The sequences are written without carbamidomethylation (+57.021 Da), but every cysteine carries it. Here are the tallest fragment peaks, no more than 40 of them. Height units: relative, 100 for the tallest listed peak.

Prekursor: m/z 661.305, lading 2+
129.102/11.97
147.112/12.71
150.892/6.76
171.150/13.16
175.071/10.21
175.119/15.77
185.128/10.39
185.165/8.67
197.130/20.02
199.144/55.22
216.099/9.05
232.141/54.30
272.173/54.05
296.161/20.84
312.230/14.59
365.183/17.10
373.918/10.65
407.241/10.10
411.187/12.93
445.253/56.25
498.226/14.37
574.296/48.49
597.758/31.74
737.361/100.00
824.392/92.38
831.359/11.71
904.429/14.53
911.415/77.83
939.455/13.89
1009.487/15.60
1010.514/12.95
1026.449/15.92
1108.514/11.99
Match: [-17.0265]-QIADSSYENVGR
Certainty: confident, 99%
Also possible: -
Modified residues: cyclisation to pyroglutamate on the N-terminus
Calculated monoisotopic mass: 1320.5946 Da
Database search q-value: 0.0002
Fragment ions: 175.071 internal SS, 175.119 y(1), 185.128 internal IA, 197.130 a(2), 232.141 y(2), 296.161 b(3), 411.187 b(4), 445.253 y(4), 498.226 b(5), 574.296 y(5), 737.361 y(6), 824.392 y(7), 911.415 y(8), 1026.449 y(9)

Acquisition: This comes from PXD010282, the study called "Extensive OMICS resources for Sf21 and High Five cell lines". Organisms in this study: Spodoptera frugiperda and Trichoplusia ni. The sample: strain: High Five; material: cells; extract: tryptic peptides, high pH reversed-phase prefractionated; method: MaxQuant Andromeda peak list, HCD FTMS. Proteins were digested with trypsin. Fragment m/z values are singly charged equivalents where a charge could be assigned, and as recorded otherwise.